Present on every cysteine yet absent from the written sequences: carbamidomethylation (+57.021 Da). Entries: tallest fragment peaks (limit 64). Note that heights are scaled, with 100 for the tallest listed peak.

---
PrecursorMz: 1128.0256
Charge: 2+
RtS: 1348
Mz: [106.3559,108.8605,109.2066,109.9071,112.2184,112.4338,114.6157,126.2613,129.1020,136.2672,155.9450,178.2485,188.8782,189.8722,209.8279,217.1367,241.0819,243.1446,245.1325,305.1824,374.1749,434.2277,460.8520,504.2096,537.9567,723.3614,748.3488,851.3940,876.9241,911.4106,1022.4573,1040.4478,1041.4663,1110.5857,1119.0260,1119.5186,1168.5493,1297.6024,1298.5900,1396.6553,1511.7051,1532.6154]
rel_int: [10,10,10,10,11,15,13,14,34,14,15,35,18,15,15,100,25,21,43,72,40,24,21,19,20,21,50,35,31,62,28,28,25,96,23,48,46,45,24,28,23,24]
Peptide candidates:
  MIEENKNVEKEYGQEETGK (high)
Elemental formula: C94H151N25O37S; Calculated mass: 2254.0423 Da; Error: -2.5 ppm; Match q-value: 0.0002; Neutral mass: 2254.037 Da; Residues whose order the peaks leave open: M1-I2, N5-N7, G13-E15, T17-K19
Fragment annotation:
  217.14 a2
  305.18 y3
  911.41 y8
  748.35 y7
  1119.52 prec-NH3++
  1168.55 y10
  1297.60 y11
  245.13 b2
  374.17 b3
  129.10 y1-H2O
  876.92 y15++
  1396.66 y12
  1040.45 y9
  434.23 y4
  1119.03 prec-H2O++
  243.14 internal NK

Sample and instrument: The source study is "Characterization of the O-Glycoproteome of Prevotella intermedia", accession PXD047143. Origin (species): Prevotella intermedia ATCC 25611 = DSM 20706. Recorded for this sample: strain: ATCC 25611. Proteins were digested with trypsin. The peptides were measured on Orbitrap Fusion Lumos.